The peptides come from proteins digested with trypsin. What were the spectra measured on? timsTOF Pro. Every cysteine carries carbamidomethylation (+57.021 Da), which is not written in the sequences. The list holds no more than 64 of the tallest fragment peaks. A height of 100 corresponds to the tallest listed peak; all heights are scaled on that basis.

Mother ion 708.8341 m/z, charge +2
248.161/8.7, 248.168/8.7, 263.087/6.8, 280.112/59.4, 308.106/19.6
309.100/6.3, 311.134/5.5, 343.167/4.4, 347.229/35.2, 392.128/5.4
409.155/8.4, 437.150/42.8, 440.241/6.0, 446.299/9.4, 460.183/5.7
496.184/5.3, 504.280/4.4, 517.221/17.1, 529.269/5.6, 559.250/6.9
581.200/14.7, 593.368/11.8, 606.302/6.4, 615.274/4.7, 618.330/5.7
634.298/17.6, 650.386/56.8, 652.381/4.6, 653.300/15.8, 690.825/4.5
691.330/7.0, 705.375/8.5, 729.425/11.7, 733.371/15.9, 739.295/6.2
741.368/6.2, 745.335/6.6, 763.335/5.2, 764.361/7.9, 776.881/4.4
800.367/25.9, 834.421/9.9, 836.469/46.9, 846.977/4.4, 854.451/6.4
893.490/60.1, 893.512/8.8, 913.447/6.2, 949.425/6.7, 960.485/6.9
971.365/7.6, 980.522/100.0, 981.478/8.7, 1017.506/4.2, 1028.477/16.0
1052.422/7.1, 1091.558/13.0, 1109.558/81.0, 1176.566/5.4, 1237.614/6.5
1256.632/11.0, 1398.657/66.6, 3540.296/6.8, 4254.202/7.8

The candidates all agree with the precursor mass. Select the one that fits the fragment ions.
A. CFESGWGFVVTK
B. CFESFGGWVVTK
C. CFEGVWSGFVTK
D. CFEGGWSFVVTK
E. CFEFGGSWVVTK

Option A. b and y ions matched to peaks: 14 for A, 10 for B, 7 for C, 10 for D and 9 for E.

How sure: near certain
Fragment annotation:
y2: 248.161
a2: 280.112
b2: 308.106
y3: 347.229
a3: 409.155
b3: 437.150
y4: 446.299
internal-ESGW: 460.183
b5: 581.200
y5: 593.368
y6: 650.386
y7: 836.469
y8: 893.490
b8: 971.365
y9: 980.522
b9-H2O: 1052.422
y10-H2O: 1091.558
y10: 1109.558
y11: 1256.632